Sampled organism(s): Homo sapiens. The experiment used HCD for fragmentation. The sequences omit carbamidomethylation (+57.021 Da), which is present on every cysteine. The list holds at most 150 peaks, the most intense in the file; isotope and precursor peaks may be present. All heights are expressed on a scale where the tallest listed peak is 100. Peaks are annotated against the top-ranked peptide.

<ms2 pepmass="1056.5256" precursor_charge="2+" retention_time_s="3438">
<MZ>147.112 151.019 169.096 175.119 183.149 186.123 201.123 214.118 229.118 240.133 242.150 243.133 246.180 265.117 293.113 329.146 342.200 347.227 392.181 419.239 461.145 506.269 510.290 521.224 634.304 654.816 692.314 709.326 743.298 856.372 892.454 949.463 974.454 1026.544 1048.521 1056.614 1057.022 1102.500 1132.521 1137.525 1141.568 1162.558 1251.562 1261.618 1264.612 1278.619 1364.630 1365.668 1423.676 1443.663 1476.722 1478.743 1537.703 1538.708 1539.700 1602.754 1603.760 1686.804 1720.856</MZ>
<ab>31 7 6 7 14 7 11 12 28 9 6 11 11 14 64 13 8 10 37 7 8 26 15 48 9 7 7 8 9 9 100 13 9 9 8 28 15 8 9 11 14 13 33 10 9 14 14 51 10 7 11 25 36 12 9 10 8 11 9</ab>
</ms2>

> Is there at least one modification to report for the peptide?
The answer is no.

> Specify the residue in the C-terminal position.
Lysine (K).

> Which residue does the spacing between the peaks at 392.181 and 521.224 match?
With a residue mass of 129.043, glutamate (E) matches the gap of 129.043.

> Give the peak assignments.
293.113 b2+, 1365.668 y12+, 521.224 b4+, 392.181 b3+, 147.112 y1+, 229.118 int EV, 1478.743 y13+, 510.290 y4+, 265.117 a2+, 1141.568 y10+, 1278.619 y11+, 246.180 y2+, 201.123 int LS, 243.133 int EI, 347.227 y3+, 1602.754 b14+, 974.454 b17-H2O++, 1720.856 y15+, 634.304 b5+, 1026.544 y9+, 1603.760 b14+ isotope, 342.200 int VEI, 242.150 int QL

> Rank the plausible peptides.
YEVEILSHDSTSQLYTVK
ID confidence: confident

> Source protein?
Delta(14)-sterol reductase LBR (LBR, Q14739), residues 23 to 40.

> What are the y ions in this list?
y1, y2, y3, y4, y9, y10, y11, y12, y13 and y15.